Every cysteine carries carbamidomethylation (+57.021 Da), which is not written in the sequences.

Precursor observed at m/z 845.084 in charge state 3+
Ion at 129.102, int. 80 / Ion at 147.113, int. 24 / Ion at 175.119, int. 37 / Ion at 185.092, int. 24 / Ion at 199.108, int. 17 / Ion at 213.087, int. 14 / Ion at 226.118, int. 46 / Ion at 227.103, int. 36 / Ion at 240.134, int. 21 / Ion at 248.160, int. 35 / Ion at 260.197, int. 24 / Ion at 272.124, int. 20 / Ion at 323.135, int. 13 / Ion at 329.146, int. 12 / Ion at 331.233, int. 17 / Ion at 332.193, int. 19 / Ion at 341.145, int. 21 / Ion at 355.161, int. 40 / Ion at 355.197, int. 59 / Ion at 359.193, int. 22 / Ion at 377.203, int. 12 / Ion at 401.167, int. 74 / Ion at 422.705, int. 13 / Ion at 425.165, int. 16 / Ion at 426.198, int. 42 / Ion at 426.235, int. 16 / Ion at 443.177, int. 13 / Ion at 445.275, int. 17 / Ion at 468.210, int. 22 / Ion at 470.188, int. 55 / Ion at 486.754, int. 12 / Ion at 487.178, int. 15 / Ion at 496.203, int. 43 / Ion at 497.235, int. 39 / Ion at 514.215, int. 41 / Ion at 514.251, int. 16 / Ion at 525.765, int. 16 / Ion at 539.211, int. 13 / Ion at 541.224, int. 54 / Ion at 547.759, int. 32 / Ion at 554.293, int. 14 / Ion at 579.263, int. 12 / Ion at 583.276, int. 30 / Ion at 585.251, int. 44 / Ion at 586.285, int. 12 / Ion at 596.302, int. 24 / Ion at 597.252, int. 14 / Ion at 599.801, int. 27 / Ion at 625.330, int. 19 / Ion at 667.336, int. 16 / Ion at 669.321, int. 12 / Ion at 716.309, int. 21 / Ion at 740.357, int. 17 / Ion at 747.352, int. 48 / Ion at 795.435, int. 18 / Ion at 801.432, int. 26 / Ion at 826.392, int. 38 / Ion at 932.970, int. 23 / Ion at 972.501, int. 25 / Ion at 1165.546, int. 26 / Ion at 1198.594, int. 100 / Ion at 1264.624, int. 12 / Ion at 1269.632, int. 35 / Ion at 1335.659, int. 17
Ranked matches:
  DPQEAKPQEAAVAPEKPPASDETK (near certain, 99%)
Chemical formula: C108H173N29O41
Explained intensity: 69%
Backbone bonds with an ion: 16 of 23
Source protein: Myristoylated alanine-rich C-kinase substrate (MARCKS, P29966)
Residues: 233-256
Protein's organism: Homo sapiens
Assigned peaks: y1-H2O (129.102); y1 (147.113); a2 (185.092); internal PE-CO (199.108); b2 (213.087); internal PQ (226.118); internal PE (227.103); y2 (248.160); internal EAA (272.124); b3-H2O (323.135); internal QEA (329.146); b3 (341.145); internal PQE (355.161); internal PEK (355.197); y3-H2O (359.193); y3 (377.203); y8++ (422.705); internal PQEA (426.198); internal EAKP (426.235); internal PPASD (468.210); b4 (470.188); y9++ (486.754); internal PQEAA (497.235); b5 (541.224); b10++ (547.759); internal PQEAK (554.293); y5 (579.263); b11++ (583.276); internal PQEAAV (596.302); internal PPASDE (597.252); y11++ (599.801); b6 (669.321); y7 (747.352); y8-H2O (826.392); y18++ (932.970); y9 (972.501); b11 (1165.546); y11 (1198.594); b12 (1264.624); y12 (1269.632); b13 (1335.659)

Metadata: This one is from Homo sapiens. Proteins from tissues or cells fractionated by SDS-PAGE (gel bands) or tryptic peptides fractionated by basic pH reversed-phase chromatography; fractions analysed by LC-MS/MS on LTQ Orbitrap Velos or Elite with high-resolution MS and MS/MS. Experimental condition: clinical group: histologically normal; time: fetal; material: brain; extract: basic reversed-phase peptide fractionation; method: basic reversed-phase fractionation, LTQ Orbitrap Elite; fraction: 13. Tandem mass spectra were obtained by HCD.